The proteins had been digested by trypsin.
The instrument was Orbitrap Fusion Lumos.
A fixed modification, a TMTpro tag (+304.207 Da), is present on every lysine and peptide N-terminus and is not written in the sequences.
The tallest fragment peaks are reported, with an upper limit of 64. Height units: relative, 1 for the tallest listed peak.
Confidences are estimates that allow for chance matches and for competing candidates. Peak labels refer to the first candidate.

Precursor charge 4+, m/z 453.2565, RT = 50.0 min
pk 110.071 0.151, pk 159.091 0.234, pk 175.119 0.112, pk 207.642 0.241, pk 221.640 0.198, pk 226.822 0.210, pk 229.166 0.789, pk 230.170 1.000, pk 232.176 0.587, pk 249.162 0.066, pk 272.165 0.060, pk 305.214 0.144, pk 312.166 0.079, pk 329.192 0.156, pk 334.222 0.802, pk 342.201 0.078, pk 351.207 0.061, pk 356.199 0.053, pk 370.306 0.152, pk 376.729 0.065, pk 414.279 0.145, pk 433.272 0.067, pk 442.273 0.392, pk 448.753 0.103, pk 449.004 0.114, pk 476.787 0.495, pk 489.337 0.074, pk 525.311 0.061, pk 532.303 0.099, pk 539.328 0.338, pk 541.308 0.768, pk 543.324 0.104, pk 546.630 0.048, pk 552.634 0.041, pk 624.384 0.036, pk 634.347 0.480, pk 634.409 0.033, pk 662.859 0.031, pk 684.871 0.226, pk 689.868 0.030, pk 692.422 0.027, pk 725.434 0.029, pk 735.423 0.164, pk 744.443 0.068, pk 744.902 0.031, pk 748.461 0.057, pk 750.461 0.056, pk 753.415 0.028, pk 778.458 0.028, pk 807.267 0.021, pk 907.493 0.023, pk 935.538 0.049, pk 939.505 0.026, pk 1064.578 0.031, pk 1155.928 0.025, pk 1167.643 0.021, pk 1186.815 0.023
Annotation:
ion	m/z
imm(H)	110.07
imm(W)	159.09
y1	175.12
b1++	221.64
b2++	272.17
cleaved tag	305.21
y3-NH3	312.17
y3	329.19
b3-H2O++	356.20
y7++	376.73
a1	414.28
y8++	433.27
b1	442.27
p-H2O++++	448.75
p-NH3++++	449.00
y9++	476.79
b2-H2O	525.31
y10-H2O++	532.30
y5	539.33
y10++	541.31
b2	543.32
y11++	634.35
b9++	684.87
y7-NH3	735.42
y9-NH3	935.54
y10-NH3	1064.58
ID: HTWESIGRPLPGR (99%)
Backbone bonds with an ion: 10 of 12 | Order taken from the database: G7-R8, P11-G12